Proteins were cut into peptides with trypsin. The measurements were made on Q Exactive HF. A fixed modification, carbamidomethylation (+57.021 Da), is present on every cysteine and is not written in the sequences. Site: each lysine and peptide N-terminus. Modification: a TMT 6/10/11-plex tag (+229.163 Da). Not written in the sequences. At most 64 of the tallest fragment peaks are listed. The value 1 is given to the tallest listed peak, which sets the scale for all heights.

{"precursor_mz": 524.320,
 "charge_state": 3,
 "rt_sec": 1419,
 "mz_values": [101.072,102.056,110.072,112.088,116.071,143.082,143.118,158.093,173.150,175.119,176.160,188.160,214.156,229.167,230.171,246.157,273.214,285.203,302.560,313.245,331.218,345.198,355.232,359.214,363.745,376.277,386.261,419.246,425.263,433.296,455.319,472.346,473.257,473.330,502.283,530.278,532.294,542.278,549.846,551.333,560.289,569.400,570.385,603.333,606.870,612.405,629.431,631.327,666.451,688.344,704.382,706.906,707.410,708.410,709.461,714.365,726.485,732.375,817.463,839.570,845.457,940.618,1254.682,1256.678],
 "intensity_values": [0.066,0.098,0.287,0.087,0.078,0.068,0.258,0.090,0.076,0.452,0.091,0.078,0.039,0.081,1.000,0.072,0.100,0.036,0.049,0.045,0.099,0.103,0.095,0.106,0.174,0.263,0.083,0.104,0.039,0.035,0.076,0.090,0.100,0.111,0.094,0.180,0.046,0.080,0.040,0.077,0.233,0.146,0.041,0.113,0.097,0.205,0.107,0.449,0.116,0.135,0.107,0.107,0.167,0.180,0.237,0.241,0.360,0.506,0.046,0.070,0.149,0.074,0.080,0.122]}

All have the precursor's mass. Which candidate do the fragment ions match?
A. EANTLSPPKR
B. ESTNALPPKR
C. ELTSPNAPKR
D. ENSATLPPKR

D, i.e. ENSATLPPKR. How many b and y ions match? 7 for A, 9 for B, 4 for C and 14 for D.

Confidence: very high, 99%
Interpreted peaks:
| m/z | ion |
|---|---|
| 102.056 | imm E |
| 112.088 | imm R-NH3 |
| 158.093 | y1-NH3 |
| 175.119 | y1 |
| 230.171 | tag ion |
| 331.218 | a1 |
| 355.232 | y4-NH3^2 |
| 359.214 | b1 |
| 363.745 | y4^2 |
| 455.319 | int PK |
| 473.257 | b2 |
| 532.294 | a3 |
| 542.278 | b3-H2O |
| 549.846 | y8^2 |
| 560.289 | b3 |
| 603.333 | a4 |
| 606.870 | y9^2 |
| 612.405 | y3-NH3 |
| 629.431 | y3 |
| 631.327 | b4 |
| 704.382 | a5 |
| 709.461 | y4-NH3 |
| 714.365 | b5-H2O |
| 726.485 | y4 |
| 732.375 | b5 |
| 817.463 | a6 |
| 839.570 | y5 |
| 845.457 | b6 |
| 940.618 | y6 |